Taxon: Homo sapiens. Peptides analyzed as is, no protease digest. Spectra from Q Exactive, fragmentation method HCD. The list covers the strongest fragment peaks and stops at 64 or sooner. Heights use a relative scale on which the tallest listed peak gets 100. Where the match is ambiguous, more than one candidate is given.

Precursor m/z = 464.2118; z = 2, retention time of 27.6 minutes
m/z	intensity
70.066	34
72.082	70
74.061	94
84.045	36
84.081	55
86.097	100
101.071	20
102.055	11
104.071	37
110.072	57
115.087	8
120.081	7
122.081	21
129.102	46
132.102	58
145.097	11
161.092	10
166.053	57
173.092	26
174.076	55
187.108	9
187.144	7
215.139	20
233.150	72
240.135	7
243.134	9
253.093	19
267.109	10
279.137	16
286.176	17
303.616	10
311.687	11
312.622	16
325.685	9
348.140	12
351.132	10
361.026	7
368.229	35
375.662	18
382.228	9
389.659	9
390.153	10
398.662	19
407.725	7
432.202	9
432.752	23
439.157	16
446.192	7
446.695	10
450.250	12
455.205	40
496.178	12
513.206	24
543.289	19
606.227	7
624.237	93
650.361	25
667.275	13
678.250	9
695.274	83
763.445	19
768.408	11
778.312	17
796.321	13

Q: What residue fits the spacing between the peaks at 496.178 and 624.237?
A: The separation is 128.059, consistent with glutamine (Q) at residue mass 128.059.

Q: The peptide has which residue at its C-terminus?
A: L/I = leucine or isoleucine.

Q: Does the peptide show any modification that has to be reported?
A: Modifications to report: none.

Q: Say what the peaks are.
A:
immonium T: 74.061
immonium Q-17: 84.045
immonium L/I: 86.097
immonium Q: 101.071
immonium H: 110.072
y1: 132.102
int AT-28: 145.097
int AT: 173.092
y2-18: 215.139
y2: 233.150
b2: 253.093
y3-18: 286.176
b6-18(2+): 303.616
b6(2+): 312.622
b7(2+): 348.140
b8-18(2+): 389.659
b8-17(2+): 390.153
b8(2+): 398.662
b4: 439.157
precursor-18(2+): 455.205
b5: 496.178
b6-18: 606.227
b6: 624.237
a7: 667.275
b7-17: 678.250
b7: 695.274
b8-18: 778.312
b8: 796.321

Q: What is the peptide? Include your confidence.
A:
- HDADGQATL (firm)